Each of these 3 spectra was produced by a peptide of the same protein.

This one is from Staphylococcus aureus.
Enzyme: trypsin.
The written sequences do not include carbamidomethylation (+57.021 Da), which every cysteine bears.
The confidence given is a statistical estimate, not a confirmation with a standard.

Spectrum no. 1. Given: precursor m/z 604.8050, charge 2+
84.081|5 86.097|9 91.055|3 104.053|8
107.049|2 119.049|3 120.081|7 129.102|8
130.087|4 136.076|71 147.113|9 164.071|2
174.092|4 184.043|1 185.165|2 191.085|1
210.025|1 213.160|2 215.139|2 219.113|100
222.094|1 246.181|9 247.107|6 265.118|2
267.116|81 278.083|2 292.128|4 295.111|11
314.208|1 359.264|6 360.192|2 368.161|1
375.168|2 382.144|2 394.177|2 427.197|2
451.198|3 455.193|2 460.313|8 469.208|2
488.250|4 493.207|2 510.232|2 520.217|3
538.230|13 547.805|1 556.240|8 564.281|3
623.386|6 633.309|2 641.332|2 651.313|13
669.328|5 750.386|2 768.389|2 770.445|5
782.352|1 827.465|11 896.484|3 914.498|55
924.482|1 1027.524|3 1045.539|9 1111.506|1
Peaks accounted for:
- y1+ +K, 147.11
- y2+ +V, 246.18
- y3+ +I, 359.26
- y4+ +T, 460.31
- y6+ +FY, 770.45
- y7+ +G, 827.47
- y8+ +S, 914.50
- y9+ +M, 1045.54
- b2+ +YM, 295.11
- b3+ +S, 382.14
- y1-H2O+, 129.10
- y1-NH3+, 130.09
- y8-H2O+, 896.48
- y9-H2O+, 1027.52
- a2+, 267.12
- internal-IV-CO, 185.17
- internal-IV, 213.16
- internal-TI, 215.14
- internal-YT-H2O, 247.11
- internal-YT, 265.12
- internal-SGF, 292.13
- internal-TIV, 314.21
- internal-GFY, 368.16
- internal-SGFY, 455.19
- internal-GFYT, 469.21
- imm. K-NH3, 84.08
- imm. L/I, 86.10
- imm. M, 104.05
- imm. F, 120.08
- imm. Y, 136.08
Proposed sequence: YMSGFYTIVK
Reliability: confident

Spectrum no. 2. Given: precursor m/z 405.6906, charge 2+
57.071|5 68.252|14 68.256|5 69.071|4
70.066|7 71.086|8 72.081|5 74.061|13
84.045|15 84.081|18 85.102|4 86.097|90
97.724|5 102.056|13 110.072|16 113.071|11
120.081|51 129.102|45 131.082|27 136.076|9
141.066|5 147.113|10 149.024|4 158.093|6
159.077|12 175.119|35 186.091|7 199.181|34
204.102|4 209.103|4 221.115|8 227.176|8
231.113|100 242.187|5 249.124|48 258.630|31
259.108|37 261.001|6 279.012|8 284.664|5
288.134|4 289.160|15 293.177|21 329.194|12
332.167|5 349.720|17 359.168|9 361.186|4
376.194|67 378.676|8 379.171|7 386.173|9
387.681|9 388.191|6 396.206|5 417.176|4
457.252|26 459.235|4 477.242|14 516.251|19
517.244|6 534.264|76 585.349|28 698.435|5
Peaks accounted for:
- y1+ +R, 175.12
- y2+ +N, 289.16
- y3+ +S, 376.19
- y4+ +T, 477.24
- y5+ +G, 534.26
- y1-NH3+, 158.09
- y3-NH3+, 359.17
- y4-H2O+, 459.24
- y5-H2O+, 516.25
- y5-H2O++, 258.63
- y6-H2O++, 332.17
- b2-H2O+, 259.11
- b4-H2O+, 417.18
- a1+, 102.06
- a2+, 249.12
- imm. T, 74.06
- imm. E-H2O, 84.05
- imm. F, 120.08
Proposed sequence: EFGTSNR
Reliability: confident
Looks chimeric with: ILKQGPR (2+), giving b2+ 227.18, y3+ 329.19, y4+ 457.25, y5+ 585.35, y6+ 698.44

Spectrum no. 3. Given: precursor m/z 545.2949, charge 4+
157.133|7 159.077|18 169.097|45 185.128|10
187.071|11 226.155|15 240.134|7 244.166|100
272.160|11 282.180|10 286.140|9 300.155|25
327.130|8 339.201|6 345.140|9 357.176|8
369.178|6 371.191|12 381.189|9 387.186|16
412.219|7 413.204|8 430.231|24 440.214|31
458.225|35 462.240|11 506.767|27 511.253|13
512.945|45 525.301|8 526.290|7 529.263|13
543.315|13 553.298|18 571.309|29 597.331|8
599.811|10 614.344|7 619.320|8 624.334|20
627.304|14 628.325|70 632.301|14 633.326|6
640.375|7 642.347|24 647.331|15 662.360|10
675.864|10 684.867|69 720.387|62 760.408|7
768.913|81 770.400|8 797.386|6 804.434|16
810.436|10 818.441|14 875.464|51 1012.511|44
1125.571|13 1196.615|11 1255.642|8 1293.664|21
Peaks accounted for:
- y2+ +PK, 244.17
- y4+ +GE, 430.23
- y7+ +PYK, 818.44
- y8+ +G, 875.46
- y9++ +H, 506.77
- y11++ +SV, 599.81
- y12+ +G, 1255.64
- y12++, 628.33
- y13++ +L, 684.87
- y14++ +A, 720.39
- y15++ +P, 768.91
- y15+++, 512.95
- y16++ +A, 804.43
- b2+ +TG, 159.08
- b3+ +I, 272.16
- b4+ +D, 387.19
- b5+ +A, 458.23
- b6+ +L, 571.31
- b7+ +A, 642.35
- b9+ +PA, 810.44
- y2-H2O+, 226.16
- y4-H2O+, 412.22
- y4-NH3+, 413.20
- y12-H2O++, 619.32
- y13-H2O++, 675.86
- b4-H2O+, 369.18
- b5-H2O+, 440.21
- b6-H2O+, 553.30
- b7-H2O+, 624.33
- a6+, 543.32
- internal-AL-CO, 157.13
- internal-AP, 169.10
- internal-AL, 185.13
- internal-DA, 187.07
- internal-APA, 240.13
- internal-LAP, 282.18
- internal-GID, 286.14
- internal-IDA, 300.16
- internal-PALG, 339.20
- internal-GIDA, 357.18
- internal-DALA, 371.19
- internal-GSVH, 381.19
- internal-PALGSV, 525.30
Proposed sequence: TGIDALAPALGSVHGPYKGEPK
Reliability: confident

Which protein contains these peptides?
Fructose-bisphosphate aldolase (fba, P67477).

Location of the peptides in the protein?
YMSGFYTIVK (56-65), TGIDALAPALGSVHGPYKGEPK (168-189), EFGTSNR (278-284).

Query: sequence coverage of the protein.
39 of 286 residues (14%).